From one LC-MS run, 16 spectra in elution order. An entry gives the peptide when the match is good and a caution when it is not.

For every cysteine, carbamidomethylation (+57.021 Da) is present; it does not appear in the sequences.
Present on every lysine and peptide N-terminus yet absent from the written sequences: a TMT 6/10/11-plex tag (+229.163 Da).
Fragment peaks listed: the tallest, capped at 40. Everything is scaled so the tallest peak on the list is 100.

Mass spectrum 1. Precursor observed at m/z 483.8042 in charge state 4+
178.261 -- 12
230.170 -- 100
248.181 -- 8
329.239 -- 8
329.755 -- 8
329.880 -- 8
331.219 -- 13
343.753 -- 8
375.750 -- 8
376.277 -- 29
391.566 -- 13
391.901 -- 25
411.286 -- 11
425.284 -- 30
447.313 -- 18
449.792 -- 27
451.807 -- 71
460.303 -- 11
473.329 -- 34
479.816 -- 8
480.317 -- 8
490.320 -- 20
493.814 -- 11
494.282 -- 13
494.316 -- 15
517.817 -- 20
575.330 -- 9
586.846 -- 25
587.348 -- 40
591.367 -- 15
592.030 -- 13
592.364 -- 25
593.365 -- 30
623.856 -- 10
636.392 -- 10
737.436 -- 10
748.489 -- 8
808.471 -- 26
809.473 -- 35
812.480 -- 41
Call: VKPN[Deamidated]DKDAK (prob. 0.99)
Chemical formula: C75[13C]16H154N16[15N]4O24; Theoretical neutral mass: 1931.1863 Da; Mass error: +0.7 ppm; Share of listed intensity explained: 29%; Observed mass: 1931.188 Da; Order taken from the database: K6-D7
Peak identities: 230.170 = intact tag | 329.239 = b1 | 343.753 = b2++ | 376.277 = y1 | 447.313 = y2 | 449.792 = b4++ | 460.303 = y4++ | 517.817 = y5++ | 575.330 = y6++ | 623.856 = y7++

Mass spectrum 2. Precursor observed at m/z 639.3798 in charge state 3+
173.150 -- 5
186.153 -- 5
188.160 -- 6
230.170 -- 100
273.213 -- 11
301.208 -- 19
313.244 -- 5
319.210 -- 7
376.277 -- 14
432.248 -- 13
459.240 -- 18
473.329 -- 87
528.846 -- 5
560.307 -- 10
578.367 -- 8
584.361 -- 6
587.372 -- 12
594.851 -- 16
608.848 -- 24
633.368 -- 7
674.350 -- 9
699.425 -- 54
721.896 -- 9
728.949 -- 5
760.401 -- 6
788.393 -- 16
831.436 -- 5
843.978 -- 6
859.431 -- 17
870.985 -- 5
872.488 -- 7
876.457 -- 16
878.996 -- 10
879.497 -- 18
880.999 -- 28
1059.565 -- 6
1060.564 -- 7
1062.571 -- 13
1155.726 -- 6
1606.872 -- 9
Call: AMQNNAKPEPK picked at isotope +1 (prob. 0.90)
Chemical formula: C75[13C]12H146N19[15N]3O23S; Theoretical neutral mass: 1914.0966 Da; Share of listed intensity explained: 65%; From protein: Proteasomal ubiquitin receptor ADRM1 (Adrm1, G3HGW5); Species: Cricetulus griseus; Observed mass: 1915.118 Da (M+1 peak); Order taken from the database: P8-E9
Peak identities: 230.170 = intact tag | 273.213 = a1 | 301.208 = b1 | 376.277 = y1 | 432.248 = b2 | 473.329 = y2 | 528.846 = y5++ | 560.307 = b3 | 584.361 = y3-H2O | 608.848 = b7++ | 633.368 = precursor-NH3+++ | 674.350 = b4 | 699.425 = y4 | 721.896 = b9++ | 760.401 = a5 | 788.393 = b5 | 831.436 = a6 | 859.431 = b6

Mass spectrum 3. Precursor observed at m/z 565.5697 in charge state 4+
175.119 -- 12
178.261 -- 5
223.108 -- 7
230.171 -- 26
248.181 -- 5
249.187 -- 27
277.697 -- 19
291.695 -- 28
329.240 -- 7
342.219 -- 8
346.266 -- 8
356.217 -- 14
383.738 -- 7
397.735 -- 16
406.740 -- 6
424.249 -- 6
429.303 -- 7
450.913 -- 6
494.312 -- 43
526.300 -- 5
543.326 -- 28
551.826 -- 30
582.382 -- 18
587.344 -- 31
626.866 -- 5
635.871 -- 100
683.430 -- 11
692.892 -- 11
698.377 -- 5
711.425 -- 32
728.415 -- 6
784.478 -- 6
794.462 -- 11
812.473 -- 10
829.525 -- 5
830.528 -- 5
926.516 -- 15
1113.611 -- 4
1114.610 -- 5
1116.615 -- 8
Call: no reliable match
Observed mass: 2258.250 Da

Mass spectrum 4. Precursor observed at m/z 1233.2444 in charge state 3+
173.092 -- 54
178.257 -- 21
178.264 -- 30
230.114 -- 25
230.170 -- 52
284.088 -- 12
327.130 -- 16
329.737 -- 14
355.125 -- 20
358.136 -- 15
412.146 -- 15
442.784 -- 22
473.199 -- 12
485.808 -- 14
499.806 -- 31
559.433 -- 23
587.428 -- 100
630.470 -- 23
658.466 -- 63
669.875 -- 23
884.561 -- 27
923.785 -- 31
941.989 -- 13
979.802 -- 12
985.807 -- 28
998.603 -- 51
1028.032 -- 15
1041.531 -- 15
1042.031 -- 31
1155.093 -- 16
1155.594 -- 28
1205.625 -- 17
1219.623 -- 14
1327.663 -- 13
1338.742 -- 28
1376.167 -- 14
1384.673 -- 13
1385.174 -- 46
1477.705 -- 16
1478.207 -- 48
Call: KAPENPQDEEERAELNQSEDADAAEN[Deamidated]GAGGP (prob. 0.75); else KAPENPQDEEERAELN[Deamidated]QSEDADAAENGAGGP (prob. 0.10)
The fragments leave the site open.
Observed mass: 3696.711 Da
Peak identities (first sequence): 173.092 = y2 | 230.114 = y3 | 230.170 = intact tag | 329.737 = b2++ | 442.784 = b4++ | 473.199 = y6 | 499.806 = b5++ | 559.433 = a1 | 587.428 = b1 | 630.470 = a2 | 658.466 = b2 | 669.875 = b8++ | 884.561 = b4 | 998.603 = b5 | 1041.531 = b14++ | 1042.031 = b14++ 13C | 1155.093 = b16++ | 1155.594 = b16++ 13C | 1338.742 = b8 | 1376.167 = b20-NH3++ | 1384.673 = b20++ | 1477.705 = b22++ | 1478.207 = b22++ 13C

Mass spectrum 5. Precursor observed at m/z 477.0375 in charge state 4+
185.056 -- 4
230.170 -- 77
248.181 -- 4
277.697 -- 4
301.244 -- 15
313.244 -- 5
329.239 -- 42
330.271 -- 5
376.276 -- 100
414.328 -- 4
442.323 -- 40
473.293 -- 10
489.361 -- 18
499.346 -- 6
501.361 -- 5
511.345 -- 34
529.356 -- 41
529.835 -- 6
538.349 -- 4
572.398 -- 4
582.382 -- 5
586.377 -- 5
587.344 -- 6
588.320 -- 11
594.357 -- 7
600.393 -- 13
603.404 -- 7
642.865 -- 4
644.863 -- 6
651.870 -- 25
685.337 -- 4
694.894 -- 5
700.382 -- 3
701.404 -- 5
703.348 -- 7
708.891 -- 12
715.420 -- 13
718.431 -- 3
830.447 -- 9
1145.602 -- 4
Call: VLSADDKN[Deamidated]NIK (prob. 0.99)
Chemical formula: C75[13C]12H148N17[15N]3O26; Theoretical neutral mass: 1904.1187 Da; Mass error: +1.1 ppm; Share of listed intensity explained: 93%; Observed mass: 1904.121 Da; Order taken from the database: none
Peak identities: 230.170 = intact tag | 301.244 = a1 | 329.239 = b1 | 376.276 = y1 | 414.328 = a2 | 442.323 = b2 | 473.293 = int(DK) | 489.361 = y2 | 501.361 = a3 | 511.345 = b3-H2O | 529.356 = b3 | 529.835 = y5-NH3++ | 538.349 = y5++ | 572.398 = a4 | 582.382 = b4-H2O | 586.377 = y3-NH3 | 587.344 = y6-NH3++ | 588.320 = int(DDK) | 594.357 = b7++ | 600.393 = b4 | 603.404 = y3 | 642.865 = b8-H2O++ | 644.863 = y7-NH3++ | 651.870 = b8++ | 700.382 = b9-NH3++ | 701.404 = y4-NH3 | 703.348 = int(DDKN[Deamidated]) | 708.891 = b9++ | 715.420 = b5 | 718.431 = y4 | 830.447 = b6

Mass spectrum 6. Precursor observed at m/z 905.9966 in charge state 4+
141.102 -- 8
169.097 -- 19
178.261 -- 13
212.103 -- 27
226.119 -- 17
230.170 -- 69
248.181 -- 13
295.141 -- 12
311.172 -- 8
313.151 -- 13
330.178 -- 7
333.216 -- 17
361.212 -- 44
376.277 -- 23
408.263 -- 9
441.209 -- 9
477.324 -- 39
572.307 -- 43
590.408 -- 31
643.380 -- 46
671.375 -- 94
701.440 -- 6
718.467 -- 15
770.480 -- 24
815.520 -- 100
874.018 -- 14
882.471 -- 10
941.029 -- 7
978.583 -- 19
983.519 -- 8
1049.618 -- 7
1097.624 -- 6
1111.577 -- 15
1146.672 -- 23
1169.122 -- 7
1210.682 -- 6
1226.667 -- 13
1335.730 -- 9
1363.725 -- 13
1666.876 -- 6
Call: MPNVPNTQPAIMKPTEEHPAYPQITK picked at isotope +1 (prob. 0.99)
Chemical formula: C154[13C]12H266N37[15N]3O45S2; Theoretical neutral mass: 3618.9511 Da; Share of listed intensity explained: 89%; Observed mass: 3619.957 Da (M+1 peak); Order taken from the database: P2-N3, P5-N6, P9-K13, P14-E17
Peak identities: 141.102 = int(PA-CO) | 169.097 = int(PA) | 212.103 = int(PN) | 226.119 = int(QP) | 230.170 = intact tag | 295.141 = int(PNT-H2O) | 311.172 = int(PNV) | 313.151 = int(PNT) | 333.216 = a1 | 361.212 = b1 | 376.277 = y1 | 408.263 = y5++ | 441.209 = int(PNTQ) | 477.324 = y2 | 572.307 = b3 | 590.408 = y3 | 643.380 = a4 | 671.375 = b4 | 701.440 = y4-NH3 | 718.467 = y4 | 770.480 = int(PAIMK) | 815.520 = y5 | 882.471 = b6 | 941.029 = b13++ | 978.583 = y6 | 983.519 = b7 | 1049.618 = y7 | 1111.577 = b8 | 1146.672 = y8 | 1169.122 = b17++

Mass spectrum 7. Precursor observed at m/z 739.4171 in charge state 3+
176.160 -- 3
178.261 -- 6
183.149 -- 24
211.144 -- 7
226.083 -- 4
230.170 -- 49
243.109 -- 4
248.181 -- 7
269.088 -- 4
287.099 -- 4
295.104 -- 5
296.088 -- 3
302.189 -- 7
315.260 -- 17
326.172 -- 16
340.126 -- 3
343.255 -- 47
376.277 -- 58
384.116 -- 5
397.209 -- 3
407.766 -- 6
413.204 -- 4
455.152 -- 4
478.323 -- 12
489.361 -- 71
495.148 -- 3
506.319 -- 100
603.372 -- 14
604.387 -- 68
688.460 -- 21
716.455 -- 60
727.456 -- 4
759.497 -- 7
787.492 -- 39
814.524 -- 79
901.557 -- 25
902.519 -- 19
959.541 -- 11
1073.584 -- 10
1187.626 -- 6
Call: LYPIAN[Deamidated]GNNQSPIDIK (prob. 0.99)
Chemical formula: C94[13C]8H164N22[15N]2O30; Theoretical neutral mass: 2215.2254 Da; Mass error: +1.8 ppm; Share of listed intensity explained: 93%; Observed mass: 2215.229 Da; Order taken from the database: P12-I13
Peak identities: 183.149 = int(PI-CO) | 211.144 = int(PI) | 230.170 = intact tag | 243.109 = int(NQ) | 287.099 = int(N[Deamidated]GN) | 315.260 = a1 | 326.172 = int(PID) | 343.255 = b1 | 376.277 = y1 | 397.209 = int(PIAN[Deamidated]) | 407.766 = y5++ | 413.204 = int(SPID) | 478.323 = a2 | 489.361 = y2 | 506.319 = b2 | 603.372 = b3 | 604.387 = y3 | 688.460 = a4 | 716.455 = b4 | 759.497 = a5 | 787.492 = b5 | 814.524 = y5 | 901.557 = y6 | 902.519 = b6 | 959.541 = b7 | 1073.584 = b8 | 1187.626 = b9

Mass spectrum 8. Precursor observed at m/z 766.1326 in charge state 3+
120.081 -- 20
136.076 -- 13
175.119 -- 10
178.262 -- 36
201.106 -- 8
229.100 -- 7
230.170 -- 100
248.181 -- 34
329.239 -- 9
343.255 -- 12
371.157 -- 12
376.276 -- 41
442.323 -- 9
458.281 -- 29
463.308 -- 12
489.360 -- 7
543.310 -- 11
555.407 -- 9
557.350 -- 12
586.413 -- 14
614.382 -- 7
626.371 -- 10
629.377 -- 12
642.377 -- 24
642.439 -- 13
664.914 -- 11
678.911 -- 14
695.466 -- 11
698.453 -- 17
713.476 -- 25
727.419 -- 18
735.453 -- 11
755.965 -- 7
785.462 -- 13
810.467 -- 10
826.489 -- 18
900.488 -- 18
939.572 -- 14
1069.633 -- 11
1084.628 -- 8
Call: LDVIDDKVIVTYSK picked at isotope +1 (prob. 0.99)
Chemical formula: C97[13C]12H182N19[15N]3O30; Theoretical neutral mass: 2294.3706 Da; Share of listed intensity explained: 55%; From protein: Cation-independent mannose-6-phosphate receptor (Igf2r, A0A8C2MX50); Species: Cricetulus griseus; Observed mass: 2295.376 Da (M+1 peak); Order taken from the database: I4-D5
Peak identities: 136.076 = Y immonium | 230.170 = intact tag | 343.255 = b1 | 376.276 = y1 | 458.281 = b2 | 463.308 = y2 | 557.350 = b3 | 626.371 = y3 | 629.377 = b7++ | 678.911 = b8++ | 698.453 = y8++ | 727.419 = y4 | 735.453 = b9++ | 755.965 = y9++ | 785.462 = b5 | 826.489 = y5 | 900.488 = b6 | 939.572 = y6

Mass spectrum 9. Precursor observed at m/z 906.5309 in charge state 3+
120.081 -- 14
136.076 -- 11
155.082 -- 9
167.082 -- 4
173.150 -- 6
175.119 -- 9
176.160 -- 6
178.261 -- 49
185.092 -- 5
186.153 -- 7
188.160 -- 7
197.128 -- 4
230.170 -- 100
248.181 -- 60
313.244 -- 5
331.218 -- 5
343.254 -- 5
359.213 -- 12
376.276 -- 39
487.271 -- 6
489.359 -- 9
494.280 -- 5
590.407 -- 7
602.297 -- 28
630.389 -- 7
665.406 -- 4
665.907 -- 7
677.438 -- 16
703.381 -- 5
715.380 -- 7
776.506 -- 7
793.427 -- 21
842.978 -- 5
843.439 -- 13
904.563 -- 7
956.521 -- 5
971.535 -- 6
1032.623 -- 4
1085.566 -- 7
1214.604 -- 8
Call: EQDLQLEELKQQVSTLK picked at isotope +1 (prob. 0.99)
Chemical formula: C111[13C]12H209N26[15N]3O38; Theoretical neutral mass: 2715.5627 Da; Share of listed intensity explained: 53%; Observed mass: 2716.571 Da (M+1 peak); Order taken from the database: L9-K10
Peak identities: 230.170 = intact tag | 331.218 = a1 | 359.213 = b1 | 376.276 = y1 | 487.271 = b2 | 489.359 = y2 | 590.407 = y3 | 602.297 = b3 | 677.438 = y4 | 715.380 = b4 | 776.506 = y5 | 842.978 = b10++ | 843.439 = b5 | 904.563 = y6 | 956.521 = b6 | 1032.623 = y7 | 1085.566 = b7 | 1214.604 = b8

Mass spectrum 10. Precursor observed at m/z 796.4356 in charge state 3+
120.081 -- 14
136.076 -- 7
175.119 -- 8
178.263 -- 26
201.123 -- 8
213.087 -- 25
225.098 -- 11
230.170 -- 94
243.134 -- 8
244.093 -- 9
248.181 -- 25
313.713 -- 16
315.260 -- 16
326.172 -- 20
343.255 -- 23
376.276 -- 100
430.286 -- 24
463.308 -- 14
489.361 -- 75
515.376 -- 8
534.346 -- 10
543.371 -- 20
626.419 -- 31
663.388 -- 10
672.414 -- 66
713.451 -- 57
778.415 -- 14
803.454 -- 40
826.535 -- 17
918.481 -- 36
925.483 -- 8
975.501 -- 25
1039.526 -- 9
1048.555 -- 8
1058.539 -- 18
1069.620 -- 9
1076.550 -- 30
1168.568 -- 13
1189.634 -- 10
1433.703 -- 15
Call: ISIEMN[Deamidated]GTLEDQLSHLK (prob. 0.99)
Chemical formula: C98[13C]8H177N23[15N]2O34S; Theoretical neutral mass: 2386.2820 Da; Mass error: +1.3 ppm; Share of listed intensity explained: 79%; Observed mass: 2386.285 Da; Order taken from the database: none
Peak identities: 201.123 = int(SI) | 225.098 = int(SH) | 230.170 = intact tag | 243.134 = int(IE) | 244.093 = int(DQ) | 313.713 = y3++ | 315.260 = a1 | 343.255 = b1 | 376.276 = y1 | 430.286 = b2 | 489.361 = y2 | 515.376 = a3 | 543.371 = b3 | 626.419 = y3 | 672.414 = b4 | 713.451 = y4 | 803.454 = b5 | 826.535 = y5 | 918.481 = b6 | 975.501 = b7 | 1048.555 = a8 | 1058.539 = b8-H2O | 1069.620 = y7 | 1076.550 = b8 | 1189.634 = b9 | 1433.703 = b11

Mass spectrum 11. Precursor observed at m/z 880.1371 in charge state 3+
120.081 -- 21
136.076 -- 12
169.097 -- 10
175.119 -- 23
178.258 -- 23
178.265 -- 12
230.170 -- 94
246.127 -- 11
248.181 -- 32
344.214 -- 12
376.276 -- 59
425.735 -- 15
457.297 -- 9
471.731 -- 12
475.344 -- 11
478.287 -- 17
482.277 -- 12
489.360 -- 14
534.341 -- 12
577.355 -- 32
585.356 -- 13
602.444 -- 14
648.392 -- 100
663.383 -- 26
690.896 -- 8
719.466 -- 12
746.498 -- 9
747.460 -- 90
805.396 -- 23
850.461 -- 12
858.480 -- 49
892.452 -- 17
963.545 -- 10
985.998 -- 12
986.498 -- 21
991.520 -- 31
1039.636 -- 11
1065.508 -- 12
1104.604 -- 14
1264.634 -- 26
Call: TFVAVPASNSGLCIVNDELFVR picked at isotope +1 (prob. 0.99)
Chemical formula: C115[13C]4H190N29[15N]O35S; Theoretical neutral mass: 2636.3835 Da; Share of listed intensity explained: 57%; Observed mass: 2637.389 Da (M+1 peak); Order taken from the database: T1-F2, P6-L12, N16-D17, L19-V21
Peak identities: 120.081 = F immonium | 169.097 = int(PA) | 175.119 = y1 | 230.170 = intact tag | 478.287 = b2 | 534.341 = y4 | 577.355 = b3 | 648.392 = b4 | 663.383 = y5 | 719.466 = a5 | 747.460 = b5 | 892.452 = y7 | 986.498 = y18-H2O++ | 991.520 = y8 | 1104.604 = y9 | 1264.634 = y10

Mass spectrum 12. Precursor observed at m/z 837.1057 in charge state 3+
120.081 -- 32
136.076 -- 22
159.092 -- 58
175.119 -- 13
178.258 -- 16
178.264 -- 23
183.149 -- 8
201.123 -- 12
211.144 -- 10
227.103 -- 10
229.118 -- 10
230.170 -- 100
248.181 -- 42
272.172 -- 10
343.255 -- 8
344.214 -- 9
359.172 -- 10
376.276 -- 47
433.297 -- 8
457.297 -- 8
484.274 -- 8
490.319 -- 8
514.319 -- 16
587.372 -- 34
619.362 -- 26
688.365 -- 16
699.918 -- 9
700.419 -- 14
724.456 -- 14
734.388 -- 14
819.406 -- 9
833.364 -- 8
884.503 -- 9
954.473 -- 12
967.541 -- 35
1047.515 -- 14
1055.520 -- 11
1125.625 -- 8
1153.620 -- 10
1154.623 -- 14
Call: NLGPINEWWITGYDGGEK picked at isotope +2 (prob. 0.99)
Chemical formula: C110[13C]8H173N25[15N]2O33; Theoretical neutral mass: 2506.2898 Da; Share of listed intensity explained: 54%; Observed mass: 2508.295 Da (M+2 peak); Order taken from the database: P4-I5, N6-E7, W9-I10, G12-Y13, G15-E17
Peak identities: 136.076 = Y immonium | 159.092 = W immonium | 230.170 = intact tag | 344.214 = b1 | 376.276 = y1 | 457.297 = b2 | 514.319 = b3 | 619.362 = y4 | 724.456 = b5 | 734.388 = y5 | 954.473 = y7 | 967.541 = b7 | 1055.520 = y8 | 1125.625 = a8 | 1153.620 = b8 | 1154.623 = b8 13C

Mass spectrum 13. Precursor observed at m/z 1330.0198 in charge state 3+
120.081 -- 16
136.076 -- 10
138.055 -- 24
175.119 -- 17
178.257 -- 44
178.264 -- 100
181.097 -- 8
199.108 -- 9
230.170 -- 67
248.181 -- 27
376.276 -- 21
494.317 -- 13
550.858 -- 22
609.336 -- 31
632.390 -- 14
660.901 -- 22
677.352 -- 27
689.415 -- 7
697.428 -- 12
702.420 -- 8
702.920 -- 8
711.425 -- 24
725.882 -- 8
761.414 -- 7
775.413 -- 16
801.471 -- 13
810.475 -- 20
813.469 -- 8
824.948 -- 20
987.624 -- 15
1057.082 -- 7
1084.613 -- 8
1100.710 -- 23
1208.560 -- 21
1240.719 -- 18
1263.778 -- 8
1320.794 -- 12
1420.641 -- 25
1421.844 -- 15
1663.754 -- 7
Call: EKGTLLYGTPTMFVDVLNQPDFSSYDFSSIR picked at isotope +2 (prob. 0.90)
Chemical formula: C176[13C]8H279N39[15N]2O55S; Theoretical neutral mass: 3985.0225 Da; Share of listed intensity explained: 54%; From protein: Medium-chain acyl-CoA ligase ACSF2, mitochondrial (Acsf2, G3HBE7); Species: Cricetulus griseus; Observed mass: 3987.038 Da (M+2 peak); Order taken from the database: E1-L5, P10-T11, M12-Q19, P20-D21, F22-D26, F27-I30
Peak identities: 120.081 = F immonium | 136.076 = Y immonium | 175.119 = y1 | 181.097 = int(TP-H2O) | 199.108 = int(TP) | 230.170 = intact tag | 494.317 = b5++ | 550.858 = b6++ | 609.336 = y5 | 632.390 = b7++ | 660.901 = b8++ | 702.420 = b9-H2O++ | 702.920 = b9-H2O++ 13C | 711.425 = b9++ | 801.471 = b11-H2O++ | 810.475 = b11++ | 987.624 = b5 | 1100.710 = b6 | 1208.560 = y10 | 1263.778 = b7 | 1320.794 = b8 | 1420.641 = y12 | 1421.844 = b9

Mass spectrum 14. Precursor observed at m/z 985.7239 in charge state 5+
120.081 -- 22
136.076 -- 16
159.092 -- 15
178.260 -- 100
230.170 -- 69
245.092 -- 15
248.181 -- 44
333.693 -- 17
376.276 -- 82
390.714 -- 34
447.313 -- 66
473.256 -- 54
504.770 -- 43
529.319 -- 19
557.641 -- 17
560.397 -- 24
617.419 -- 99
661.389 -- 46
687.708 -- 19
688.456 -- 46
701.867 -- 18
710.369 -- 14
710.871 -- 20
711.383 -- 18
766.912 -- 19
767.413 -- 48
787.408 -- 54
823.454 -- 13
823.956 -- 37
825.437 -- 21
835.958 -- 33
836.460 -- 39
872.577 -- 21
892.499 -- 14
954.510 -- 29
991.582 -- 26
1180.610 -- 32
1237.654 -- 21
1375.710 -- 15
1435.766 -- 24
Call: AIQAYGMKPHDIFEANDLFEN[Deamidated]GNM[Oxidation]TQVQTTLVALAGLAK (prob. 0.60); else AIQAYGMKPHDIFEANDLFENGN[Deamidated]M[Oxidation]TQVQTTLVALAGLAK (prob. 0.10); else AIQAYGMKPHDIFEAN[Deamidated]DLFENGNM[Oxidation]TQVQTTLVALAGLAK (prob. 0.10)
Observed mass: 4923.583 Da
Peak identities (first sequence): 120.081 = F immonium | 136.076 = Y immonium | 230.170 = intact tag | 376.276 = y1 | 447.313 = y2 | 557.641 = b11+++ | 560.397 = y3 | 617.419 = y4 | 661.389 = b8++ | 688.456 = y5 | 787.408 = b17+++ | 835.958 = b11++ | 836.460 = b11++ 13C | 872.577 = y7 | 892.499 = b12++ | 1180.610 = b17++

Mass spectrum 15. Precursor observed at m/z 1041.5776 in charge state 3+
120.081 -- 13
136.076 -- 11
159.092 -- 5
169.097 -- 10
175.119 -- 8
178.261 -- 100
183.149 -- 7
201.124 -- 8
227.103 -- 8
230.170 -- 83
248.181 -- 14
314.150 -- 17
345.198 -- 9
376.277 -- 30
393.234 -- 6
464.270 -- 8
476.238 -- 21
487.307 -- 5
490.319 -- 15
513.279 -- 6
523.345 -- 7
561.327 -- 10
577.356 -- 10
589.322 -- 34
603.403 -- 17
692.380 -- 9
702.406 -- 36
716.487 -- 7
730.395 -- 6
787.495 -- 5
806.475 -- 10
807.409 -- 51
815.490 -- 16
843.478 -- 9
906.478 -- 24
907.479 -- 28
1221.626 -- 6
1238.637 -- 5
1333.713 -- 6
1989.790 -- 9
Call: YAIDDVPFSIPAASEVADLSNIINK picked at isotope +2 (prob. 0.85)
Chemical formula: C136[13C]8H228N30[15N]2O44; Theoretical neutral mass: 3119.6796 Da; Share of listed intensity explained: 45%; From protein: Ribosome biogenesis protein WDR12 (Wdr12, G3GYV4); Species: Cricetulus griseus; Observed mass: 3121.711 Da (M+2 peak); Order taken from the database: P7-N21
Peak identities: 120.081 = F immonium | 136.076 = Y immonium | 230.170 = intact tag | 376.277 = y1 | 393.234 = b1 | 464.270 = b2 | 490.319 = y2 | 577.356 = b3 | 603.403 = y3 | 692.380 = b4 | 716.487 = y4 | 807.409 = b5 | 906.478 = b6 | 907.479 = b6 13C

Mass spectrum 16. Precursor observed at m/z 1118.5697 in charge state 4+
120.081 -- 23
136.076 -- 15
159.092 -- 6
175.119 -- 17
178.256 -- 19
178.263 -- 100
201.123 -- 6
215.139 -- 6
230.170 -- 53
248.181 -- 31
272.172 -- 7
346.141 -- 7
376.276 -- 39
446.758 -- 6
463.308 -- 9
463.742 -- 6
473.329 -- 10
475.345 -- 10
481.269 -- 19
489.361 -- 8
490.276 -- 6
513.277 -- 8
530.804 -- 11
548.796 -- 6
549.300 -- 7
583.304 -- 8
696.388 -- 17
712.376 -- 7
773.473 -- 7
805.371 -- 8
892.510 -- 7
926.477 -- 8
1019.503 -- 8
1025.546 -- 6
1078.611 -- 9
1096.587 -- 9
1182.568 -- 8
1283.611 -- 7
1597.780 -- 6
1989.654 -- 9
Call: HTDLPVSVFESVIDIINGEATM[Oxidation]LFAELTYTLATEEAER picked at isotope +1 (prob. 0.85)
Chemical formula: C196[13C]4H314N45[15N]O67S; Theoretical neutral mass: 4469.2403 Da; Share of listed intensity explained: 41%; Observed mass: 4470.250 Da (M+1 peak); Order taken from the database: H1-D3, P5-V6, F9-L27, T30-L31, A32-E37
Peak identities: 120.081 = F immonium | 136.076 = Y immonium | 175.119 = y1 | 230.170 = intact tag | 446.758 = b6++ | 481.269 = b7-H2O++ | 490.276 = b7++ | 530.804 = b8-H2O++ | 583.304 = b3 | 696.388 = b4 | 712.376 = b11-H2O++ | 805.371 = y7 | 892.510 = b6 | 1019.503 = y9 | 1078.611 = b8 | 1182.568 = y10 | 1283.611 = y11

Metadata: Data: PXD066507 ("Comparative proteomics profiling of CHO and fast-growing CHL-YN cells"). Sample source (organism): Cricetulus griseus. Recorded for this sample: tmt channels: CHO-K1-IgG cells, CHL-YN-IgG cells, lung tissue (triplicates); fraction: 12. Digested with trypsin. Instrument used: Orbitrap Fusion Lumos. Fragmentation used: HCD.